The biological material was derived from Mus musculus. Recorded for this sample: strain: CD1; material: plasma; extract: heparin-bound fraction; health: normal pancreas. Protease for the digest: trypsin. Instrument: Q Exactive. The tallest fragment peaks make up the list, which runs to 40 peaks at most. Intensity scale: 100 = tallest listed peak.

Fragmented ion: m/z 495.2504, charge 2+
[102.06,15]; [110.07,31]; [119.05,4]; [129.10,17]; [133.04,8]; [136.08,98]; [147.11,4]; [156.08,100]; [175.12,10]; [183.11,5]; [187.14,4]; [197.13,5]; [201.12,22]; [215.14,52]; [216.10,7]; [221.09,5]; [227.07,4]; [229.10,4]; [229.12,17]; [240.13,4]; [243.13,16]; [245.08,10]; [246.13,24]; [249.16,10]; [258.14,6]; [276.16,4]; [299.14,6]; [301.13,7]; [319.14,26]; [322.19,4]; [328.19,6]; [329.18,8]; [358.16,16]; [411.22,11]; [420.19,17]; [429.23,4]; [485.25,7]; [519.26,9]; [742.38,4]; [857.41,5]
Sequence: LEDIVTYH
Estimated probability: 99%
Alternative assignments: none found
Modifications: none; Calculated monoisotopic mass: 988.4866 Da; Mass error: -0.3 ppm; Backbone bonds with an ion: 6 of 7; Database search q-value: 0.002; Peptide ends: one end was not made by the enzyme; Stretches of unproven order: L1-E2
Fragment ions: Imm-E at 102.06; Imm-H at 110.07; Imm-Y at 136.08; y1 at 156.08; VT-H2O internal at 183.11; VT internal at 201.12; a2 at 215.14; ED-H2O internal at 227.07; DI internal at 229.12; b2 at 243.13; ED internal at 245.08; y2-H2O at 301.13; y2 at 319.14; DIV internal at 328.19; b3 at 358.16; y3 at 420.19; DIVT internal at 429.23; y4 at 519.26